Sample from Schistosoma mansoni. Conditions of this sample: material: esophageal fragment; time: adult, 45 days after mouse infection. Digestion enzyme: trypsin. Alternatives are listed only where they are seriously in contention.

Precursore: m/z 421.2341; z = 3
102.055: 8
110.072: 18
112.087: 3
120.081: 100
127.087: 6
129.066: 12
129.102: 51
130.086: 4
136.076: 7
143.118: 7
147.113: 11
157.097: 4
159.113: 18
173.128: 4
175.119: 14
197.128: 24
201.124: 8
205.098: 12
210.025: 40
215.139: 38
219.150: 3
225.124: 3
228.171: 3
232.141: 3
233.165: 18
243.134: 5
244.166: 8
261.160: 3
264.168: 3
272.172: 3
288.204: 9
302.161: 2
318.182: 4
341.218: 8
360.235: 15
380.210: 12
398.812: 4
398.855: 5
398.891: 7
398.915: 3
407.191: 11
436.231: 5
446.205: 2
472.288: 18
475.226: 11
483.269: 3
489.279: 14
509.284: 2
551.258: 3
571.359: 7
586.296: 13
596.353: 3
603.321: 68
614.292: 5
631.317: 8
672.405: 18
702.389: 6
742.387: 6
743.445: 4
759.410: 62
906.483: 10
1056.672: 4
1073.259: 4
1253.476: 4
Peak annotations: {"a1": 102.06, "imm R-17": 112.09, "imm F": 120.08, "y1-18": 129.10, "y1-17": 130.09, "y1": 147.11, "internal GV": 157.10, "internal FG": 205.10, "a2": 215.14, "b2-18": 225.12, "internal LF-28": 233.17, "b2": 243.13, "internal LF": 261.16, "y5^2": 302.16, "internal LFG": 318.18, "y3": 360.24, "y7^2": 380.21, "y4": 489.28, "y5-17": 586.30, "y5": 603.32, "y6": 702.39, "y7-17": 742.39, "y7": 759.41, "y8": 906.48}
Leading candidate: EILFGVNEGRK
Assignment confidence: 99%
PTMs: none; Monoisotopic mass: 1260.6826 Da; Precursor mass error: -1.7 ppm; Share of listed intensity explained: 59%; Bond coverage: 8 of 10; From protein: Vacuolar ATP synthase subunit e, putative (G4M0F7); Residues: 212-222; Protein's organism: Schistosoma mansoni